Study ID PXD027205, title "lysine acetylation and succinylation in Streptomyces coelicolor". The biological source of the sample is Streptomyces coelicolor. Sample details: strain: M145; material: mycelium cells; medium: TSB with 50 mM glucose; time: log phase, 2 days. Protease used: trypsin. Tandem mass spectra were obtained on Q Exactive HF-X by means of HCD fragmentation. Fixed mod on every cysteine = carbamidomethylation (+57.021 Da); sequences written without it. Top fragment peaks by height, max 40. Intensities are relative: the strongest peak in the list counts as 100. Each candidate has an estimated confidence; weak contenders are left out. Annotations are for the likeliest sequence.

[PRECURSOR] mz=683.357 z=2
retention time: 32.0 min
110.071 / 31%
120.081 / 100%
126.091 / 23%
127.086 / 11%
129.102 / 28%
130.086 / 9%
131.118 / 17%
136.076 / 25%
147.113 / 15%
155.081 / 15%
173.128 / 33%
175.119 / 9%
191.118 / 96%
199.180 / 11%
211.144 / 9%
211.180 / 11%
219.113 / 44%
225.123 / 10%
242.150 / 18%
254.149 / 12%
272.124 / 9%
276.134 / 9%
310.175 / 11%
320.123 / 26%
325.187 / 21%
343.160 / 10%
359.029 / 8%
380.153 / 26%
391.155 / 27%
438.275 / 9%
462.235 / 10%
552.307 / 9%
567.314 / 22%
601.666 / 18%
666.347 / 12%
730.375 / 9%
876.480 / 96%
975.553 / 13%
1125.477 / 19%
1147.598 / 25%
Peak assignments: 147.113 y1 +K, 310.175 y2 +Y, 552.307 y4 +LE, 666.347 y5 +N, 876.480 y7 +PL, 975.553 y8 +V, 1147.598 y10 +GD, 219.113 b2 +AF, 276.134 b3 +G, 129.102 y1-H2O, 130.086 y1-NH3, 191.118 a2, 211.144 int. PL, 272.124 int. GDV, 320.123 int. FGD, 325.187 int. PLN, 567.314 int. PLNLE, 730.375 int. PLNLEY, 120.081 imm. F, 136.076 imm. Y
Candidates, best first:
  AFGDVPLNLEYK (confidence 99%)
Formula: C64H96N14O19; Explained intensity: 64%; Backbone bonds with an ion: 8 of 11; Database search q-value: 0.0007; Protein's organism: Streptomyces coelicolor; Neutral mass: 1364.699 Da; Order not shown by the fragments: A1-F2, P6-L7, L9-E10